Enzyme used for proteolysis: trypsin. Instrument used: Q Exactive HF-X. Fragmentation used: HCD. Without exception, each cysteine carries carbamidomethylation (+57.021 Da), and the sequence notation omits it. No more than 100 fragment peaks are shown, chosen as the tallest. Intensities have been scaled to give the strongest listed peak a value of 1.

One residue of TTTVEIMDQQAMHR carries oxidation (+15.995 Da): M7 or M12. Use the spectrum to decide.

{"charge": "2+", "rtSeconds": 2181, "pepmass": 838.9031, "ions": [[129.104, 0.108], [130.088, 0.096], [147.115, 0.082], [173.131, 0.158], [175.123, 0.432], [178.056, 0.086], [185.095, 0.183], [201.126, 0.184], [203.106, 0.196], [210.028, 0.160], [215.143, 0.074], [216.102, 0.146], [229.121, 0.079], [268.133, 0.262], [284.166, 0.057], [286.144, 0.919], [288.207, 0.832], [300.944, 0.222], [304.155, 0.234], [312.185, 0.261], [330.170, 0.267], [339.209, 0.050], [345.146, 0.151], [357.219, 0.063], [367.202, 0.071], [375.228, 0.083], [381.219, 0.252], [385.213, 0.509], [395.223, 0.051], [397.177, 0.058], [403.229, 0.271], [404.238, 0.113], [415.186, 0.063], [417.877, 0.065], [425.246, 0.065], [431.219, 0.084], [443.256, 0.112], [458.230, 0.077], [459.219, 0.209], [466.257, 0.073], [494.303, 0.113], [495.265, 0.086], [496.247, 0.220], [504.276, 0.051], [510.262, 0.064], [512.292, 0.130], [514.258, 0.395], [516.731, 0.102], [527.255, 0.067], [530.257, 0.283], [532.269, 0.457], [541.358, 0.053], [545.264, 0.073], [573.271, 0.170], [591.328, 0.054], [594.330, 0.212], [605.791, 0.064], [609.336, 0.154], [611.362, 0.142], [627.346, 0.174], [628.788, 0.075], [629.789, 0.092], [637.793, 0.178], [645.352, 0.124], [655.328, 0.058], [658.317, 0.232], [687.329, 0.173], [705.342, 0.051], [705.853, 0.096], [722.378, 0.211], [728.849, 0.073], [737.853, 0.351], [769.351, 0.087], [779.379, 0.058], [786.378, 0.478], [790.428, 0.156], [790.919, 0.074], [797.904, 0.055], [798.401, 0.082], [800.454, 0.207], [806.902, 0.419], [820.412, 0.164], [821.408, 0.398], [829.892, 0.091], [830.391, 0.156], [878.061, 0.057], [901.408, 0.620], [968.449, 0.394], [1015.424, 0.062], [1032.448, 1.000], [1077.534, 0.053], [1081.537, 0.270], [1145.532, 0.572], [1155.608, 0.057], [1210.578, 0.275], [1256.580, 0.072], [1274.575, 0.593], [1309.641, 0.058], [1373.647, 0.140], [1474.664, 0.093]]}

Judged by y4 at 530.257, y6 at 786.378 and y7 at 901.408, the fit is to M12 and not to M7. The modified site is M12, giving TTTVEIMDQQAM(+15.99)HR.

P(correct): 0.99
Assigned peaks: 173.131 [int. TV-CO], 175.123 [y1], 185.095 [b2-H2O], 201.126 [int. TV], 203.106 [b2], 229.121 [int. VE], 286.144 [b3-H2O], 304.155 [b3], 312.185 [y2], 330.170 [int. TVE], 375.228 [a4], 385.213 [b4-H2O], 395.223 [y3-CH4SO], 403.229 [b4], 431.219 [int. TTVE], 443.256 [int. TVEI], 459.219 [y3], 466.257 [y4-CH4SO], 504.276 [a5], 514.258 [b5-H2O], 516.731 [y8^2+], 530.257 [y4], 532.269 [b5], 573.271 [y9^2+], 605.791 [y10-CH4SO^2+], 627.346 [b6-H2O], 628.788 [y10-H2O^2+], 637.793 [y10^2+], 645.352 [b6], 655.328 [y11-CH4SO^2+], 658.317 [y5], 687.329 [y11^2+], 705.853 [y12-CH4SO^2+], 722.378 [y6-CH4SO], 728.849 [y12-H2O^2+], 737.853 [y12^2+], 769.351 [y6-NH3], 779.379 [y13-H2O^2+], 786.378 [y6], 806.902 [p-CH4SO^2+], 829.892 [p-H2O^2+], 830.391 [p-NH3^2+], 901.408 [y7], 968.449 [y8-CH4SO], 1015.424 [y8-NH3], 1032.448 [y8], 1081.537 [y9-CH4SO], 1145.532 [y9], 1210.578 [y10-CH4SO], 1256.580 [y10-H2O], 1274.575 [y10], 1309.641 [y11-CH4SO], 1373.647 [y11]